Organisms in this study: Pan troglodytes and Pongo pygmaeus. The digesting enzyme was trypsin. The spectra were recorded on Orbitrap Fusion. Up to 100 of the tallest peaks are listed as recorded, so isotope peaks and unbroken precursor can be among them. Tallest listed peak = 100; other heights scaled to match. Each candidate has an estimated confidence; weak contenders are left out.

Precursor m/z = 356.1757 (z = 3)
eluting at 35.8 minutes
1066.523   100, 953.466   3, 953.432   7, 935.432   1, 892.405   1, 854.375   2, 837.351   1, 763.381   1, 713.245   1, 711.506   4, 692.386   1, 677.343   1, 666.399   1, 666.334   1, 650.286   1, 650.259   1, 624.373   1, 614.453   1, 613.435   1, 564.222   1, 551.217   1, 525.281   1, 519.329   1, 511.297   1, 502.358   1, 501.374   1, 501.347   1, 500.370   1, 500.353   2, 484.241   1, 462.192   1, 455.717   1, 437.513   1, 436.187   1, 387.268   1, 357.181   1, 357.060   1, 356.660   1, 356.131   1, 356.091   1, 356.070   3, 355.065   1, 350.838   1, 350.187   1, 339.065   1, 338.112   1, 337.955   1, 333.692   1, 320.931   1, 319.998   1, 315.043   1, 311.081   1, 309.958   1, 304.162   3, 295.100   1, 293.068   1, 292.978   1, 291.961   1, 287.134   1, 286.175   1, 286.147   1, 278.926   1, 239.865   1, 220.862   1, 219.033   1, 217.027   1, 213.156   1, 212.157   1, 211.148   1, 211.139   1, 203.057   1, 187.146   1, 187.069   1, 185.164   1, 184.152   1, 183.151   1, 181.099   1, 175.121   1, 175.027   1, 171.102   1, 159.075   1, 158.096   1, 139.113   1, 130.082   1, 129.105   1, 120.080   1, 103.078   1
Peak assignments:
y1	175.121
y2	304.162
y7	854.375
y8	953.432
b2	213.156
b7	763.381
b8	892.405
y2-H2O	286.147
y2-NH3	287.134
y7-NH3	837.351
y8-H2O	935.432
a2	185.164
precursor	1066.523
Leading candidate: LVNIAVDER, carrying a calcium ion in place of two protons (+37.947 Da) at an undetermined site
Match confidence: low
Precursor neutral mass: 1065.505 Da